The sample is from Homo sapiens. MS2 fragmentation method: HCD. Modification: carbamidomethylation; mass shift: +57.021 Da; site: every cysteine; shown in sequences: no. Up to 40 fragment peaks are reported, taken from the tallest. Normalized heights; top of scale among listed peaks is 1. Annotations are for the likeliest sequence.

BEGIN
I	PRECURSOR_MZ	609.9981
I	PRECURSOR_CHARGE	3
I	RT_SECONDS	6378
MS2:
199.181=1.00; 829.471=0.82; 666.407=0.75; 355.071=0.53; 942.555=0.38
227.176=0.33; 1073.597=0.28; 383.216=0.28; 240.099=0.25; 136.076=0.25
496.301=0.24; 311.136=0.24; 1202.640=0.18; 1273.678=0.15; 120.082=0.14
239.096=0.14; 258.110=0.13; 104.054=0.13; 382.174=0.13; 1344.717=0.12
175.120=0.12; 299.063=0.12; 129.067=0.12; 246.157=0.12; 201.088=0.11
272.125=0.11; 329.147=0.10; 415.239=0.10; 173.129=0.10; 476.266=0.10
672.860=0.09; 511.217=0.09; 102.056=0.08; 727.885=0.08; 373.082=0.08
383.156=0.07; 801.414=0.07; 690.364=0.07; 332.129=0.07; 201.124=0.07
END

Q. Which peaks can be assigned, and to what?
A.
- y1 +R, 175.120
- y2 +A, 246.157
- y3 +H, 383.216
- y4 +I, 496.301
- y6 +GL, 666.407
- y7 +Y, 829.471
- y7++, 415.239
- y8 +L, 942.555
- y9 +M, 1073.597
- y10 +E, 1202.640
- y11 +A, 1273.678
- y12 +A, 1344.717
- y12++, 672.860
- y14++ +EQ, 801.414
- b2 +LI, 227.176
- y13-H2O++, 727.885
- a2, 199.181
- internal-AE, 201.088
- internal-EQ-H2O, 240.099
- internal-EQ, 258.110
- internal-AAE, 272.125
- internal-EQA-H2O, 311.136
- internal-EQA, 329.147
- internal-AEM, 332.129
- imm. E, 102.056
- imm. M, 104.054
- imm. Y, 136.076

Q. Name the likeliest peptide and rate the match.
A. LIEQAAEMLYGLIHAR
Chance of being right: 99%